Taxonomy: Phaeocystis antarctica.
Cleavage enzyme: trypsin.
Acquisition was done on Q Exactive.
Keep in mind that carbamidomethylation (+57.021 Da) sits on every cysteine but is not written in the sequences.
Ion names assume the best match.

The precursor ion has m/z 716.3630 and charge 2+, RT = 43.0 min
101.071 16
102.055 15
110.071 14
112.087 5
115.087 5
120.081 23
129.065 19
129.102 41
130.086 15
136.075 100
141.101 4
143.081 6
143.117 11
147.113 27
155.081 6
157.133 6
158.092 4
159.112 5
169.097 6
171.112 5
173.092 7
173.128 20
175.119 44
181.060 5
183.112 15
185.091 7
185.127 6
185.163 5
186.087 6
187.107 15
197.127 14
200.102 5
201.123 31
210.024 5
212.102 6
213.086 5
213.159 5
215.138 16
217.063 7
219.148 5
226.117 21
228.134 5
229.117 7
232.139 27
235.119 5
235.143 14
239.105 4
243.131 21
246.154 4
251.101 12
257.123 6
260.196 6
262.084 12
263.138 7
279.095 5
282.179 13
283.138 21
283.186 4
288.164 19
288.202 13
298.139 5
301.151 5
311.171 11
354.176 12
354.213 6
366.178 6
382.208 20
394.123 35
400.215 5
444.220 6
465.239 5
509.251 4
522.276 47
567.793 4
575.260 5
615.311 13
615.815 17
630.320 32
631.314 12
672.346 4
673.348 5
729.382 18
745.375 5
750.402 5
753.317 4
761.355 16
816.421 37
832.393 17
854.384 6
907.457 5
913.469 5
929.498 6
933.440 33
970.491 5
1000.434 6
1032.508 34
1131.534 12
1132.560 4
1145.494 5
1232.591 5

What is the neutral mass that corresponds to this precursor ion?
1430.711 Da, found by subtracting 1.00728 from the m/z and multiplying the difference by 2.

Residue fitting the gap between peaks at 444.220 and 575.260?
Peak-to-peak difference 131.040; matches methionine (M), residue mass 131.040.

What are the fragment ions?
- 175.12: y1
- 232.14: y2
- 444.22: y4
- 575.26: y5
- 761.36: y7
- 832.39: y8
- 933.44: y9
- 1032.51: y10
- 129.07: b2
- 200.10: b3
- 301.15: b4
- 400.22: b5
- 158.09: y1-17
- 283.14: b4-18
- 382.21: b5-18
- 970.49: b11-18
- 101.07: a2
- 112.09: imm R-17

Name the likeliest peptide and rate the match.
AGATVVTASVMPDGR
Posterior probability: 0.99